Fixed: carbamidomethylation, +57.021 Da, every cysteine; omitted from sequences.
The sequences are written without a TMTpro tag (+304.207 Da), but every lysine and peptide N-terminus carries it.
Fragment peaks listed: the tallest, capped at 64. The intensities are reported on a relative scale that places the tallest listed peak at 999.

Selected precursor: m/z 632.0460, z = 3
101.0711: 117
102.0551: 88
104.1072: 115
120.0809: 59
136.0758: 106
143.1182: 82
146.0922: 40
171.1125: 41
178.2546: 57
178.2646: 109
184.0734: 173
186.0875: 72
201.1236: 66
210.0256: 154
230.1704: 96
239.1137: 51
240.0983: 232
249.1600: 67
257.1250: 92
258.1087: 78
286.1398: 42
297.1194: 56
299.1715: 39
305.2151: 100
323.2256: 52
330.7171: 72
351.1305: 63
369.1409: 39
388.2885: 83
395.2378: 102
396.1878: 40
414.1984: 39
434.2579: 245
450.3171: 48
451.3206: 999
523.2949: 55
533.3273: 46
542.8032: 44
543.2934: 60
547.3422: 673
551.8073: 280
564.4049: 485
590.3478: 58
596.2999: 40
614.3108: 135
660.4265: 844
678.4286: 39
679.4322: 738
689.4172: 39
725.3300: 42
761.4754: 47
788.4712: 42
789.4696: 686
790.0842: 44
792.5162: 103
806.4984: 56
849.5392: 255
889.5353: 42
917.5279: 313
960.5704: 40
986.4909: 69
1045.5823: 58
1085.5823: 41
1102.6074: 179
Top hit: ELLEQQGIDIK
Conf.: almost certain, 99%
Precursor mass error: +4.9 ppm
Intensity explained: 72%
Bonds covered: 10 of 10
Measured neutral mass: 1893.116 Da
Order not shown by the fragments: none
Fragment annotation: Q immonium (101.0711), E immonium (102.0551), int(GI-28) (143.1182), int(GI) (171.1125), int(QG) (186.0875), int(EQ-18) (240.0983), int(QQ) (257.1250), int(EQ) (258.1087), int(GID) (286.1398), int(QGI) (299.1715), whole tag (305.2151), int(QGID) (414.1984), b1 (434.2579), y1 (451.3206), b2 (547.3422), y2 (564.4049), b3 (660.4265), y3 (679.4322), a4 (761.4754), b4 (789.4696), y4 (792.5162), y5 (849.5392), a5 (889.5353), b5 (917.5279), y6-17 (960.5704), b6 (1045.5823), b7-17 (1085.5823), b7 (1102.6074)

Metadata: This sample is of Mus musculus origin. The enzyme used for digestion was trypsin. MS/MS on Orbitrap Fusion Lumos, fragmentation by HCD.